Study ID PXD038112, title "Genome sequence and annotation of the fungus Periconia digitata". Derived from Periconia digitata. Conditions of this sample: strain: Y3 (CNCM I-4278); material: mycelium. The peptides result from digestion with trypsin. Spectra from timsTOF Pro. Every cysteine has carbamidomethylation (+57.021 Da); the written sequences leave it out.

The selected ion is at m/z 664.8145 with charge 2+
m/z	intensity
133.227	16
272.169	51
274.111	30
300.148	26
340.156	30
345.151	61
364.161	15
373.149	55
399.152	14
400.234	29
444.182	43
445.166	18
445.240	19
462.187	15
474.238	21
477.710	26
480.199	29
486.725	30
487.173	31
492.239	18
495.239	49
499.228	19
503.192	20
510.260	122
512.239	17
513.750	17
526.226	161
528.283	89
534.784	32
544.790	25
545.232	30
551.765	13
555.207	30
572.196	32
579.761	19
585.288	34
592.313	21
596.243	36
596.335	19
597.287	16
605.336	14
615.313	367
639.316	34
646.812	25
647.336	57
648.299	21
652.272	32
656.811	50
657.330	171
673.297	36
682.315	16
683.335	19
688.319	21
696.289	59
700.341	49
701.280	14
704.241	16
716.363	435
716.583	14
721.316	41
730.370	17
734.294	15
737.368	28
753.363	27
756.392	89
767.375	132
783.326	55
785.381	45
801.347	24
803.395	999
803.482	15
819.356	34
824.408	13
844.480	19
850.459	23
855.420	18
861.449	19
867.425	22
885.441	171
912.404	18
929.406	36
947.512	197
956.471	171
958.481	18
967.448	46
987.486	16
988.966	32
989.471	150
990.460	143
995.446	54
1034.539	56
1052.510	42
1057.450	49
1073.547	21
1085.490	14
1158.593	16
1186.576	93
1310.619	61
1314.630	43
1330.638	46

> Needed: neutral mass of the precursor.
1327.614 Da, where the mass equals 2 times (m/z − 1.00728).

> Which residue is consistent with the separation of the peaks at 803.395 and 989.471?
For a gap of 186.076, the match is tryptophan (W), with residue mass 186.079.

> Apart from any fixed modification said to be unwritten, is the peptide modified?
Affirmative: cyclisation to pyroglutamate on the N-terminus.

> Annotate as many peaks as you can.
272.17 y2
486.73 y8-17^2
495.24 y8^2
526.23 b4
528.28 y4
615.31 y5
696.29 b6-18
716.36 y6
783.33 b7-18
785.38 y7-18
803.40 y7
929.41 b8
989.47 y8
1057.45 b9

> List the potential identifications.
[Gln->pyro-Glu]-QEVWSTSQQPR (prob. 0.99)

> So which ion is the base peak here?
Assignment for m/z 803.395: y7, i.e. the last 7 residues (STSQQPR), charge 1+.

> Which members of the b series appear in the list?
b4, b8 and b9.

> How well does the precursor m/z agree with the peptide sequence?
The expected m/z is 664.8151, making the error -0.9 ppm.